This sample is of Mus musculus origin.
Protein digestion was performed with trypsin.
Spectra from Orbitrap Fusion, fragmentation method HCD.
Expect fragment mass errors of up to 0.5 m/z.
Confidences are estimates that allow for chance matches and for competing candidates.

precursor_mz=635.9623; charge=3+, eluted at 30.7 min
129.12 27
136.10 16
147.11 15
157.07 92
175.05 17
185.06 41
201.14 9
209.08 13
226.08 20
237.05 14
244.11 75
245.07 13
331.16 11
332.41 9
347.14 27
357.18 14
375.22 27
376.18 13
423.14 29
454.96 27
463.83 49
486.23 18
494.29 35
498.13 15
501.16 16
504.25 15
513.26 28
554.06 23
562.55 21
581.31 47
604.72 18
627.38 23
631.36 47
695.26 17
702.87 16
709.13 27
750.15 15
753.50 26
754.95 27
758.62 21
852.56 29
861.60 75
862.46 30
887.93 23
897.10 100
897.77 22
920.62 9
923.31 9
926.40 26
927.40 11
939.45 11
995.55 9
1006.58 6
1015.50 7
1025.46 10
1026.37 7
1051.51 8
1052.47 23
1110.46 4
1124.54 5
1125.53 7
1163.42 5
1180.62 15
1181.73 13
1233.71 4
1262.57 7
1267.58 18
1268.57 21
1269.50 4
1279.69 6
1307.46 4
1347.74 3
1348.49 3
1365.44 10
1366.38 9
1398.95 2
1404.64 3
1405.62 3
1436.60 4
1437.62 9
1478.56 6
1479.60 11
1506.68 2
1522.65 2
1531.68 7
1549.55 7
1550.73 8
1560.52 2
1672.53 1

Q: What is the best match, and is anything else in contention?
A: IASETHSEGSEYEELPK [confident]

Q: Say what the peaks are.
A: y1 = 147.11; y2 = 244.11; y3 = 357.18; y4 = 486.23; y8++ = 498.13; y9 = 1051.51; y10 = 1180.62; y11 = 1267.58; y12 = 1404.64; y12++ = 702.87; y13++ = 753.50; y15++ = 861.60; y16++ = 897.10; b2 = 185.06; b14 = 1549.55; y1-H2O = 129.12; y2-H2O = 226.08; y10-NH3 = 1163.42; y15-H2O++ = 852.56; y16-H2O++ = 887.93; b11-H2O = 1110.46; b14-H2O = 1531.68; a2 = 157.07; immonium Y = 136.10; y10 isotope = 1181.73; y12 isotope = 1405.62; b14 isotope = 1550.73

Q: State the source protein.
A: Proline-rich coiled-coil 2B (Prrc2b, F8WHT3), residues 1145 to 1161.